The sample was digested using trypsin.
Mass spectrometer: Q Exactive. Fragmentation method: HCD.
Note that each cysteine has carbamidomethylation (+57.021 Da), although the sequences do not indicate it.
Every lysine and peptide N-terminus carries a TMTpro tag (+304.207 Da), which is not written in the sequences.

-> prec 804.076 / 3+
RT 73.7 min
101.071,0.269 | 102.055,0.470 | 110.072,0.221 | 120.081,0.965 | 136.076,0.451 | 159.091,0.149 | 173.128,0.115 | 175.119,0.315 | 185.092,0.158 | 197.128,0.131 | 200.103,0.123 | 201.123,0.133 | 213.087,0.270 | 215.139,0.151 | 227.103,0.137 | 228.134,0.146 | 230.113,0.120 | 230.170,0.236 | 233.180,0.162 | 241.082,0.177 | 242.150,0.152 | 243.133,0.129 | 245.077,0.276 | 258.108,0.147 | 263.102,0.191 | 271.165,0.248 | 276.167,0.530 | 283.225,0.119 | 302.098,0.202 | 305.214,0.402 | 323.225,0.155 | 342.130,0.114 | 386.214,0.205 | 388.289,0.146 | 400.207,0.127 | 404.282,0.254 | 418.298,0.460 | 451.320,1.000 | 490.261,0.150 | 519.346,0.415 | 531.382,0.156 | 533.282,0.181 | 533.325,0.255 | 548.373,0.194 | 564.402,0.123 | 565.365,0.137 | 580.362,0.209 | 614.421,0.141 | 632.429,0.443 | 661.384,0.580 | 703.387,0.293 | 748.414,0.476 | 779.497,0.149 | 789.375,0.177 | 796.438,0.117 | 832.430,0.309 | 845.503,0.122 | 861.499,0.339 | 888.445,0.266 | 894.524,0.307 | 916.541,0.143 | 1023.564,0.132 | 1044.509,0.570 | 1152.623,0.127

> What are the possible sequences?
{"LTIFDEEVDPDEGLFGPGR": "near certain, 99%"}

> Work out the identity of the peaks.
175.119 -> y1 +R, 386.214 -> y4 +GPG, 533.282 -> y5 +F, 703.387 -> y7 +GL, 832.430 -> y8 +E, 1044.509 -> y10 +PD, 418.298 -> b1 +L, 519.346 -> b2 +T, 632.429 -> b3 +I, 779.497 -> b4 +F, 894.524 -> b5 +D, 1023.564 -> b6 +E, 614.421 -> b3-18, 302.098 -> internal DEG, 342.130 -> internal PDE, 102.055 -> immonium E, 120.081 -> immonium F, 305.214 -> whole tag

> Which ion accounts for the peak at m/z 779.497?
m/z 779.497 is assigned as b4, that is, the first 4 residues (LTIF), charge 1+.